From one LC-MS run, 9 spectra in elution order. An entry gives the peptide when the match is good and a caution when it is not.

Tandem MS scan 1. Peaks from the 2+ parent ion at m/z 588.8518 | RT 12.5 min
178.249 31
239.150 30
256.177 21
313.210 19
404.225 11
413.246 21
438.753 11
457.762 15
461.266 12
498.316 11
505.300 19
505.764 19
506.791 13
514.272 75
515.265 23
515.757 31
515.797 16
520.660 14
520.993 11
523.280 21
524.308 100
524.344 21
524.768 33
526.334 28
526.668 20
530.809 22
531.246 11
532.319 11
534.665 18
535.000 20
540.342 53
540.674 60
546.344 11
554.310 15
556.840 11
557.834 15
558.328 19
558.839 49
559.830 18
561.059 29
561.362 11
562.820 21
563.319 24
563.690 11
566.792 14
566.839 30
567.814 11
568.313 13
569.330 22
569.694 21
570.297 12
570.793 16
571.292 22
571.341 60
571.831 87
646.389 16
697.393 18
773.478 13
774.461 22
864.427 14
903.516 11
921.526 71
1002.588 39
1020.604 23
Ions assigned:
404.23	y3 +TQR
532.32	y4 +K
774.46	y7 +GGK
921.53	y8 +F
461.27	y8++
256.18	b2 +VR
773.48	b7
1002.59	b9 +TQ
903.52	y8-H2O
530.81	y9-NH3++
239.15	b2-NH3
Suggested sequence: VRFGGKKTQR (0.99)
Modifications: none
Bonds covered: 5 of 9

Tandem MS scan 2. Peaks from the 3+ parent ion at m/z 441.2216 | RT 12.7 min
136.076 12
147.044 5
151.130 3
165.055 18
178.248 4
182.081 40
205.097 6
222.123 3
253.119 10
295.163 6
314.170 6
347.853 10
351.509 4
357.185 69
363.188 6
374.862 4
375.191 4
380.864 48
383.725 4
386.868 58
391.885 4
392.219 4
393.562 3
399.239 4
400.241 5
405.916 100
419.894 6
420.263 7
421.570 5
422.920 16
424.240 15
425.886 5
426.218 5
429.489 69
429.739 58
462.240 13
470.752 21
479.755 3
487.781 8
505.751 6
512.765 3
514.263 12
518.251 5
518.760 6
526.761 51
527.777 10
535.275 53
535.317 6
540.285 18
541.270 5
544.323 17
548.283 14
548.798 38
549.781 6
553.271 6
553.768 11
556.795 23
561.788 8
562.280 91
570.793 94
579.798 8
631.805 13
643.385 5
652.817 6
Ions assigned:
182.08	y1 +Y
253.12	y2 +A
470.75	b7++
535.28	b8++ +E
570.79	b9++ +A
462.24	b7-NH3++
526.76	b8-NH3++
561.79	b9-H2O++
562.28	b9-NH3++
136.08	imm Y
Suggested sequence: RRRHYNGEAY (0.90)
Modifications: none
Bonds covered: 3 of 9

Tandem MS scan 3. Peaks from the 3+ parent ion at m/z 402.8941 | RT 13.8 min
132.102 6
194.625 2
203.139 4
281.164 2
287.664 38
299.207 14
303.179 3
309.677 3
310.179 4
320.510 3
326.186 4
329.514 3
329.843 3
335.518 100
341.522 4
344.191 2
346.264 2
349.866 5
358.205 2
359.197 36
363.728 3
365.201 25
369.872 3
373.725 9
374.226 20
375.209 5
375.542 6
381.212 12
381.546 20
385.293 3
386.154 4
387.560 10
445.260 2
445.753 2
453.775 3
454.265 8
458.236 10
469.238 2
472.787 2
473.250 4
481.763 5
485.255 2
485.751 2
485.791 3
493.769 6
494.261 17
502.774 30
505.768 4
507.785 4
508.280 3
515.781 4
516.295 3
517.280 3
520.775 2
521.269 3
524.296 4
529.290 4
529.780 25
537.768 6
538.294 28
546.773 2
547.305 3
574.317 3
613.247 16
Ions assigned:
132.10	y1 +L
203.14	y2 +A
299.21	b4++
363.73	b5++ +E
445.26	b6++ +Y
502.77	b7++ +D
538.29	b8++ +A
517.28	y8-NH3++
493.77	b7-H2O++
494.26	b7-NH3++
529.29	b8-H2O++
529.78	b8-NH3++
Suggested sequence: RRRKEYDAL (0.99)
Modifications: none
Bonds covered: 5 of 8

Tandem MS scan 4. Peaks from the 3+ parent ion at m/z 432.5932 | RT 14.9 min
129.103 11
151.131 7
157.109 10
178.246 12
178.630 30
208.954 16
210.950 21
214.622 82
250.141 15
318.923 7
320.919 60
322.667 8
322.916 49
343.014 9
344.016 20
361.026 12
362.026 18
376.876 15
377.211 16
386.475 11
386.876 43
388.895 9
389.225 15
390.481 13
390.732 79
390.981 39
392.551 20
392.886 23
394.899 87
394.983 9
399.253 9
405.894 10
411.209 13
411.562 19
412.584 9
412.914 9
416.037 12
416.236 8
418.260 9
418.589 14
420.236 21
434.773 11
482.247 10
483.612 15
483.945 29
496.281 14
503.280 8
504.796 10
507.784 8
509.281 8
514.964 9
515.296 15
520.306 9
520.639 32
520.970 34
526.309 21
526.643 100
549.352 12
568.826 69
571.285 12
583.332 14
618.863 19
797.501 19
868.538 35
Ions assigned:
797.50	y8
399.25	y8++
868.54	y9 +A
434.77	y9++
157.11	b2++ +RR
214.62	b3++ +D
250.14	b4++ +A
504.80	b9++
411.21	b3-NH3
482.25	b4-NH3
496.28	b9-NH3++
Suggested sequence: RRDAPAGRKVGL (0.90)
Modifications: none
Bonds covered: 4 of 11

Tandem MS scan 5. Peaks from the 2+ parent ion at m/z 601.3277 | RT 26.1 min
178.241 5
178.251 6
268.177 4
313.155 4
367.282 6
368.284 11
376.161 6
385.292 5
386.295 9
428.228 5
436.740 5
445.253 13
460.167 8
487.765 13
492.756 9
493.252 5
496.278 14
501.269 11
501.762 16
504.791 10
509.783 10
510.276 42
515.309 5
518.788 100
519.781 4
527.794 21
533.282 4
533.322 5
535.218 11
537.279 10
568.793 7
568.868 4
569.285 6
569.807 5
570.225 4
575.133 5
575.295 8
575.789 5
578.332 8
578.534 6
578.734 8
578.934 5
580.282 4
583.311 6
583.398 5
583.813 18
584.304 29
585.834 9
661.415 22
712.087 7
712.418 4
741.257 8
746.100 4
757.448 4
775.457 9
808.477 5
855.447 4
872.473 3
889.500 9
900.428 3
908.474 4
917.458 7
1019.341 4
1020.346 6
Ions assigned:
313.16	y2 +FF
917.46	y7
537.28	y8++ +R
533.32	b4
661.42	b5 +K
775.46	b6 +N
889.50	b7 +N
445.25	b7++
518.79	b8++ +F
900.43	y7-NH3
268.18	b2-NH3
515.31	b4-H2O
757.45	b6-H2O
872.47	b7-NH3
436.74	b7-NH3++
509.78	b8-H2O++
510.28	b8-NH3++
376.16	int NNF
Suggested sequence: KRFTKNNFF (0.99)
Modifications: none
Bonds covered: 7 of 8

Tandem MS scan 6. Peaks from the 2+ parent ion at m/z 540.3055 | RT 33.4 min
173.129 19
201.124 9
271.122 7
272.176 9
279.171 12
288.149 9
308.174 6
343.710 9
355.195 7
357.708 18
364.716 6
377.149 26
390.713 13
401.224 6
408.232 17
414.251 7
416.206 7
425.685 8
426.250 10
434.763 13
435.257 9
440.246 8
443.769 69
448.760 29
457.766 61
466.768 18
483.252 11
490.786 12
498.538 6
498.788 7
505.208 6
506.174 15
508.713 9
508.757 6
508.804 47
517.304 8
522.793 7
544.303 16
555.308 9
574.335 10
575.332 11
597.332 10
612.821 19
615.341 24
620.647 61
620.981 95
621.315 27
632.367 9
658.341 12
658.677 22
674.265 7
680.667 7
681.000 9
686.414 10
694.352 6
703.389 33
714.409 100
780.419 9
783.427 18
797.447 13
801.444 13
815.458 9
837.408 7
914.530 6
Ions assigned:
279.17	y2 +LF
288.15	b2 +MR
416.21	b3 +Q
544.30	b4 +K
615.34	b5 +A
308.17	b5++
714.41	b6 +V
357.71	b6++
801.44	b7 +S
401.22	b7++
914.53	b8 +L
457.77	b8++
271.12	b2-NH3
597.33	b5-H2O
783.43	b7-H2O
448.76	b8-H2O++
686.41	a6
Suggested sequence: MRQKAVSLF (0.99)
Modifications: none
Bonds covered: 7 of 8

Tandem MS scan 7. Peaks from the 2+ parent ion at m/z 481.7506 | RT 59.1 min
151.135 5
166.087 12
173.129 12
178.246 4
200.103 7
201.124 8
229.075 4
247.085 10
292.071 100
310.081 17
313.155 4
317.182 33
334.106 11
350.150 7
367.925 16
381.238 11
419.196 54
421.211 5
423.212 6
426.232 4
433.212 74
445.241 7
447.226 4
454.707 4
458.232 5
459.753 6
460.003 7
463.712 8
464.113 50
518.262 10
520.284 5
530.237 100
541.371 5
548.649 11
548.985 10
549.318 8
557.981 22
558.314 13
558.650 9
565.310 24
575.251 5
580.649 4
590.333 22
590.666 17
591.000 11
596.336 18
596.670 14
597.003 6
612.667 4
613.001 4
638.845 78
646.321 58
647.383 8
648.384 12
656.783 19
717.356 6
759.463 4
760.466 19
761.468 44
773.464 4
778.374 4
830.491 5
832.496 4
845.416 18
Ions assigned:
317.18	y3 +AQV
445.24	y4 +Q
778.37	y7 +FDA
447.23	b4
518.26	b5 +A
646.32	b6 +Q
717.36	b7 +A
845.42	b8 +Q
Suggested sequence: ALFDAQAQV (0.90)
Modifications: none
Bonds covered: 6 of 8

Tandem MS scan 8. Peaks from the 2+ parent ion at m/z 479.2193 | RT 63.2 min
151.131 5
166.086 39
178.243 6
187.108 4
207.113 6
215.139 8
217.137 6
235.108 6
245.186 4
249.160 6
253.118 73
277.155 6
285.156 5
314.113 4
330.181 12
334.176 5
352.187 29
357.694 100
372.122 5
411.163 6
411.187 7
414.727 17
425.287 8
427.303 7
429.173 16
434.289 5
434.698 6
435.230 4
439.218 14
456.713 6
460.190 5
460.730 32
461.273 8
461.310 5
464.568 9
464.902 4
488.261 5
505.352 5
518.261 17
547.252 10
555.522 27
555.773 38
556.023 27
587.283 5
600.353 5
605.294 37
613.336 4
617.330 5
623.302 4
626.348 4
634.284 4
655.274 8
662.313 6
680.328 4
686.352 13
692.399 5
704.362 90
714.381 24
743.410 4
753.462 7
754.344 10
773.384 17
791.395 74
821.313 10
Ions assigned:
166.09	y1 +F
411.19	y4 +SGT
285.16	b3 +NAV
547.25	b5 +DF
634.28	b6 +S
655.27	y6-H2O
754.34	y7-H2O
Suggested sequence: NAVDFSGTF (0.80); else FEQAASASF (0.05)
The evidence is split between these peptides.
Looks chimeric with: LYGPSSVSF (2+), giving y2 253.12, b2 277.16, b3 334.18, y3 352.19, y4 439.22, b5 518.26, b6 605.29, y6 623.30, y7 680.33, b7 704.36, b8 791.40

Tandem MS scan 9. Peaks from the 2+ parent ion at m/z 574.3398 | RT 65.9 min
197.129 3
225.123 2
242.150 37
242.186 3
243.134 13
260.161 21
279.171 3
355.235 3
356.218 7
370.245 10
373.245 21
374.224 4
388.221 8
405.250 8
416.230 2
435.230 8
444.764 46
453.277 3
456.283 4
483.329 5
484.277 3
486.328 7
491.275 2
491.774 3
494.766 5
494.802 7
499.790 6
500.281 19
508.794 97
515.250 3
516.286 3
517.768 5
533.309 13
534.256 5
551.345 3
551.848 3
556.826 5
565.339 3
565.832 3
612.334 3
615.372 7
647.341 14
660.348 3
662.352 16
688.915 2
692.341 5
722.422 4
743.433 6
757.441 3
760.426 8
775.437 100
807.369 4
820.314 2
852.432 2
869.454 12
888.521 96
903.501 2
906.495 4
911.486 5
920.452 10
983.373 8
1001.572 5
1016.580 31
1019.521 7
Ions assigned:
260.16	y2 +QL
373.25	y3 +L
486.33	y4 +I
615.37	y5 +E
743.43	y6 +Q
906.50	y7 +Y
242.19	b2 +KL
405.25	b3 +Y
533.31	b4 +Q
662.35	b5 +E
775.44	b6 +I
388.22	b6++
888.52	b7 +L
444.76	b7++
1016.58	b8 +Q
508.79	b8++
242.15	y2-H2O
243.13	y2-NH3
355.24	y3-H2O
356.22	y3-NH3
1001.57	y8-H2O
516.29	b4-NH3
499.79	b8-H2O++
500.28	b8-NH3++
565.34	prec-H2O++
565.83	prec-NH3++
484.28	int QEIL
534.26	int LYQE
Suggested sequence: KLYQEILQL (0.99)
Modifications: none
Bonds covered: 7 of 8

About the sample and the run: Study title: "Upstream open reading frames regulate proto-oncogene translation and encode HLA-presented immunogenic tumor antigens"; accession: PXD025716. The sample was taken from Homo sapiens. Enzyme field: none; sample not digested. The technique used to fragment the peptides was CID.